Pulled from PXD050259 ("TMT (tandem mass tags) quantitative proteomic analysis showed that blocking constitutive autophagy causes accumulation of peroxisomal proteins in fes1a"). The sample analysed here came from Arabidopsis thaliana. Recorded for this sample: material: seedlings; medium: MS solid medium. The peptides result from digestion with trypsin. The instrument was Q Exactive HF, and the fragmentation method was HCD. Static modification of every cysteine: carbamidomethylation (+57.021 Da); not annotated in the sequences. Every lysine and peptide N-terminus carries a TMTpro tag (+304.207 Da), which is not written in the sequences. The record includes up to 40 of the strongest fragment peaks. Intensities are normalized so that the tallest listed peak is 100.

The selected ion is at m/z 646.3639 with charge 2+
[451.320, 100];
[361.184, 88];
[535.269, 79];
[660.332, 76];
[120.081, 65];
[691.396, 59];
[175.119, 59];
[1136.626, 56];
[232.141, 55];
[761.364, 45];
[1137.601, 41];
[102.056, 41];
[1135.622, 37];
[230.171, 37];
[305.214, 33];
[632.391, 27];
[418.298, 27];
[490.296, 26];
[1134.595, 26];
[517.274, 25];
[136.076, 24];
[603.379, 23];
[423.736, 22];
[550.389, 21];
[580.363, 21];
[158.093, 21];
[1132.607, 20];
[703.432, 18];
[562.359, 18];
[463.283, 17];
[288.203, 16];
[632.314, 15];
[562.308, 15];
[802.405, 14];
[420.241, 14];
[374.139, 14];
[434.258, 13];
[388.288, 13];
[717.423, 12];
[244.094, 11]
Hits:
  LVDALDEGR (99%)
PTMs: only the fixed ones
Error: +2.2 ppm
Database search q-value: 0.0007
Order not shown by the fragments: V2-D3, L5-D6
Peak identities: 102.06 -> E immonium, 158.09 -> y1-NH3+, 175.12 -> y1+, 232.14 -> y2+, 305.21 -> intact tag, 361.18 -> y3+, 418.30 -> b1+, 632.39 -> b3+, 660.33 -> y6+, 703.43 -> b4+